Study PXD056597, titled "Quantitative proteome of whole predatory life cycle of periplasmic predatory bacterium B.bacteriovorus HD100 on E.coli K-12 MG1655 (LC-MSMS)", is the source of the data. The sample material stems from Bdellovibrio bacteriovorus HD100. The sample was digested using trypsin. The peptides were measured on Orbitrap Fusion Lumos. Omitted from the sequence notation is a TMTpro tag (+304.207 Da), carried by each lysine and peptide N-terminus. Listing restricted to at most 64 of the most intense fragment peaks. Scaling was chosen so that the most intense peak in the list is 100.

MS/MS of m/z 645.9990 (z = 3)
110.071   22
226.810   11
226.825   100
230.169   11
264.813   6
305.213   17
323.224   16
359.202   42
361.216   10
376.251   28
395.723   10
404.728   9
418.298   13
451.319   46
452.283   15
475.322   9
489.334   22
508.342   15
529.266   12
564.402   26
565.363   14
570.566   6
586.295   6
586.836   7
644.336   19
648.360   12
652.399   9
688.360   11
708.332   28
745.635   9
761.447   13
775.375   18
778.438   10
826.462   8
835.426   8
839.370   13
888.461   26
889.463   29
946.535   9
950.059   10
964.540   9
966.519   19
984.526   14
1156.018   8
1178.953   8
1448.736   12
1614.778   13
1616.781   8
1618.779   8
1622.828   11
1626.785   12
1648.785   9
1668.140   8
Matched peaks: y8-CH4SO isotope 889.46 | y6 708.33 | y8-CH4SO 888.46 | b7-H2O 966.52 | y6-CH4SO 644.34 | y7-CH4SO 775.38 | tag ion 305.21 | b1 452.28 | b7 984.53 | b2 565.36 | y7 839.37 | b3 652.40 | b13 1648.79 | b5 826.46
Call: FLSSSASIMSGEM[Oxidation]LR
Est. probability: 98%
PTMs: oxidation on M13 | Elemental formula: C76[13C]7H139N19[15N]2O27S2 | Error: -0.8 ppm | Share of listed intensity explained: 28% | Backbone bonds with an ion: 8 of 14 | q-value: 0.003 | Protein: Uncharacterized protein (Bd1687, Q6MME7) | Residues: 66-80 | Organism: Bdellovibrio bacteriovorus | Measured neutral mass: 1934.975 Da
Looks chimeric with: LQTMVSHFTIDPSR/3 at m/z 646.01, with y3 359.20 | y6 688.36 | b4 778.44 | y7 835.43 | b6 964.54